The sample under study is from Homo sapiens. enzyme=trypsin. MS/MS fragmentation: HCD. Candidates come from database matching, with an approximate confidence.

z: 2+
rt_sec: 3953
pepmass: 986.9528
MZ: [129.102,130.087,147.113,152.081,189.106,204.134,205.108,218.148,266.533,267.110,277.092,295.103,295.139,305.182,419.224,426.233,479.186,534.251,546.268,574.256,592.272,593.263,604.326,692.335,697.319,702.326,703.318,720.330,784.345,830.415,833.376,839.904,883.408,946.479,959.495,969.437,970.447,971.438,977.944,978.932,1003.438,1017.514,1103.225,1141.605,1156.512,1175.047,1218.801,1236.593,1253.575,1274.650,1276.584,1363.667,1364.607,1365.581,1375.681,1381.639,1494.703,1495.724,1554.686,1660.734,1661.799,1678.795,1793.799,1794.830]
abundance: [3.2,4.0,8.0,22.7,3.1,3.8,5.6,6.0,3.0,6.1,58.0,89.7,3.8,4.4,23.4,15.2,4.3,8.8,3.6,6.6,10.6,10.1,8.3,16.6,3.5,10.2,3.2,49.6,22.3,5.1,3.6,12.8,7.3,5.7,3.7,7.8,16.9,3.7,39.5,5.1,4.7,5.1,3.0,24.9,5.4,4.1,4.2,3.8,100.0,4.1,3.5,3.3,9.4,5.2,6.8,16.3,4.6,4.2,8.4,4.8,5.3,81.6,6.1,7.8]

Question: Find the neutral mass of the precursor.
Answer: The value is 1971.891 Da, the product of (m/z − 1.00728) and 2.

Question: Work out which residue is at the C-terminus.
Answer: Lysine (K).

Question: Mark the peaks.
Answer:
147.11	y_1+ +K
218.15	y_2+ +A
305.18	y_3+ +S
419.22	y_5+ +GG
534.25	y_6+ +D
697.32	y_7+ +Y
784.35	y_8+ +S
883.41	y_9+ +V
970.45	y_10+ +S
1156.51	y_11+ +W
1253.58	y_12+ +P
1381.64	y_13+ +Q
1494.70	y_14+ +L
1678.80	y_16+ +PS
839.90	y_16++
1793.80	y_17+ +D
295.10	b_2+ +(+42.01)-HD
479.19	b_4+ +PS
592.27	b_5+ +L
720.33	b_6+ +Q
1276.58	b_11+
1554.69	b_13+ +YD
129.10	y_1-H2O+
130.09	y_1-NH3+
1364.61	y_13-NH3+
1661.80	y_16-NH3+
277.09	b_2-H2O+
574.26	b_5-H2O+
702.33	b_6-H2O+
152.08	a_1+
267.11	a_2+
692.34	a_6+
977.94	prec-H2O++
426.23	int PSLQ

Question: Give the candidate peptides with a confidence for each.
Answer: (+42.01)-HDPSLQPWSVSYDGGSAK
How sure: 0.99

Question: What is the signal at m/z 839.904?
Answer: Peak at m/z 839.904, assigned y_16++: the last 16 residues (PSLQPWSVSYDGGSAK), charge 2+.

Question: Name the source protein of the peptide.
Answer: Carbonic anhydrase 3 (CA3, P07451), residues 40 to 57.